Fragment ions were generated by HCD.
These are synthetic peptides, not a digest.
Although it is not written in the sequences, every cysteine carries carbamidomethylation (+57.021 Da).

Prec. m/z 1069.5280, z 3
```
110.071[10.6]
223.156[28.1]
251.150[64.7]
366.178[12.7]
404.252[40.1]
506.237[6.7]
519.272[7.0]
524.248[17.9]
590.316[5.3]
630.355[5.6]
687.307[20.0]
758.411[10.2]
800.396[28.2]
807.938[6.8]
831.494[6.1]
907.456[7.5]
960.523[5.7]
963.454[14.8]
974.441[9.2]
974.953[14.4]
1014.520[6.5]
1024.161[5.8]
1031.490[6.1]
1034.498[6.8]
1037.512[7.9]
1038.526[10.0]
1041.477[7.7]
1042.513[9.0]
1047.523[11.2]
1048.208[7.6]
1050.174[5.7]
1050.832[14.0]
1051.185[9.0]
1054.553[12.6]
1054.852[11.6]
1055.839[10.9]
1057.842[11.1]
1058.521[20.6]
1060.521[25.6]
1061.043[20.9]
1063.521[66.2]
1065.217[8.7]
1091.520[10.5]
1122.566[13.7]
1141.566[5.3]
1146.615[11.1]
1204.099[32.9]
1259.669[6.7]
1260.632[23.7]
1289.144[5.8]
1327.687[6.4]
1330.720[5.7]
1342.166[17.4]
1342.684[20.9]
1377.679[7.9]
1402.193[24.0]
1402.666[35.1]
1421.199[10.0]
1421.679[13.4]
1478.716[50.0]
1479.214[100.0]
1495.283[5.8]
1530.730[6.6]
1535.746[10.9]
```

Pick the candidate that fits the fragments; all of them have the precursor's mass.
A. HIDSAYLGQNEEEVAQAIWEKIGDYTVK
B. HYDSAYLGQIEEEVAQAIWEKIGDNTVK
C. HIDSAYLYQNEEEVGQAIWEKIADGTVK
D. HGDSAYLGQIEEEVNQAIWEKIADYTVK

C, sequence HIDSAYLYQNEEEVGQAIWEKIADGTVK. b and y ions that find a matching peak: 12 for A, 1 for B, 27 for C and 2 for D.

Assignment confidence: high, 99%
Peak annotations: 404.252 [y4] | 519.272 [y5] | 590.316 [y6] | 831.494 [y8] | 960.523 [y9] | 1146.615 [y10] | 630.355 [y11^2] | 1330.720 [y12] | 758.411 [y14^2] | 807.938 [y15^2] | 1058.521 [y19^2] | 1122.566 [y20^2] | 1204.099 [y21^2] | 1260.632 [y22^2] | 1342.166 [y23^2] | 1377.679 [y24^2] | 1421.199 [y25^2] | 1478.716 [y26^2] | 251.150 [b2] | 366.178 [b3] | 524.248 [b5] | 687.307 [b6] | 800.396 [b7] | 963.454 [b8] | 1091.520 [b9] | 974.441 [b17^2] | 1530.730 [b27^2] | 506.237 [b5-18] | 1421.679 [b25-18^2] | 223.156 [a2] | 1063.521 [precursor-18^3] | 110.071 [H immonium] | 1479.214 [y26^2 M+1]